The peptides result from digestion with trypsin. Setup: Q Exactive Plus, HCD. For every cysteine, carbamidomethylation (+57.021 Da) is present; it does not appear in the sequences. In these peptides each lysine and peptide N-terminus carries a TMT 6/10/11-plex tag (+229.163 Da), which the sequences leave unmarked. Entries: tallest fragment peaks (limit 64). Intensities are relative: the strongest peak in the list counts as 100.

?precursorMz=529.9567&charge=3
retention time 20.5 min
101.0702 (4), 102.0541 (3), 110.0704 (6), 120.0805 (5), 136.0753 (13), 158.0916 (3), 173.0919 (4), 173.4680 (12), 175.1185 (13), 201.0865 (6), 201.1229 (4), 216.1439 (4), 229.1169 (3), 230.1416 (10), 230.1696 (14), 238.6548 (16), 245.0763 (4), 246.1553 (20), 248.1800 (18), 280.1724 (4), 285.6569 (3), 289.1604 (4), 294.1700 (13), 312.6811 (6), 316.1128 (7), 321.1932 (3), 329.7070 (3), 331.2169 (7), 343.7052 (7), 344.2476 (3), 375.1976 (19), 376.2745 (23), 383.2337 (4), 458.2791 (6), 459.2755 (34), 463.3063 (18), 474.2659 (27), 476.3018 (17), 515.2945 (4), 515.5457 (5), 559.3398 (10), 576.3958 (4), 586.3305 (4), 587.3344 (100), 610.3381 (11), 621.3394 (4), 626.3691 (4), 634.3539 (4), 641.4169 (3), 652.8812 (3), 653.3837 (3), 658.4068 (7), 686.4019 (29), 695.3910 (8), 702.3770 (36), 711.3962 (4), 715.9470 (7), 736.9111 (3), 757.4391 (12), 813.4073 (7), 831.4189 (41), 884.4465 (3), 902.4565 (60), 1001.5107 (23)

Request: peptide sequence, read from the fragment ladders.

With a charge of 3+, the precursor at m/z 529.9567 amounts to 1586.848 Da as a neutral molecule.

y series read C-terminus first; origin at water plus a proton (19.018):
y1 175.1185: +156.1007 = R
y2 246.1553: +71.0368 = A
y3 375.1976: +129.0423 = E
y4 474.2659: +99.0683 = V
y6 702.3770: +228.1111 = a gap (could be D + L/I, or E + V, or M + P, in either order)
y7 831.4189: +129.0419 = E
y8 902.4565: +71.0376 = A
Last y -> MH+ (whole peptide): 685.40 = a gap that this step does not resolve

b-ion ladder, read starting at the N-terminus, from a single proton (1.007):
b1 331.2169: +330.2096 = T with the terminal +229.16
b2 459.2755: +128.0586 = Q
b3 587.3344: +128.0589 = Q
b4 686.4019: +99.0675 = V
b5 757.4391: +71.0372 = A
b7 1001.5107: +244.0716 = a gap (could be D + E, or M(+15.99) + P, in either order)

Between the cleavages of b 1001.5107 and y 702.3770, by the precursor mass: 115.02 = D
Between the cleavages of b 1001.5107 and y 474.2659, by the precursor mass: 113.09 = L/I

Record: peptide TQQVAEDLVEAR, matched; mass 1586.847 Da, calculated. Caveat: nothing in these steps tells L from I.

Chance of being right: 0.99
Peak assignments: b3 at 587.3344, y8 at 902.4565, y7 at 831.4189, y6 at 702.3770, b2 at 459.2755, b4 at 686.4019, y4 at 474.2659, b7 at 1001.5107, y2 at 246.1553, y3 at 375.1976, tag ion at 230.1696, y1 at 175.1185, b5 at 757.4391, a3 at 559.3398, a4 at 658.4068, b1 at 331.2169, int(AED) at 316.1128, y7-H2O at 813.4073, int(AE) at 201.0865, int(DL-CO) at 201.1229, int(ED) at 245.0763, int(AE-CO) at 173.0919, Q immonium at 101.0702, int(DL) at 229.1169, y8-H2O at 884.4465, y1-NH3 at 158.0916, E immonium at 102.0541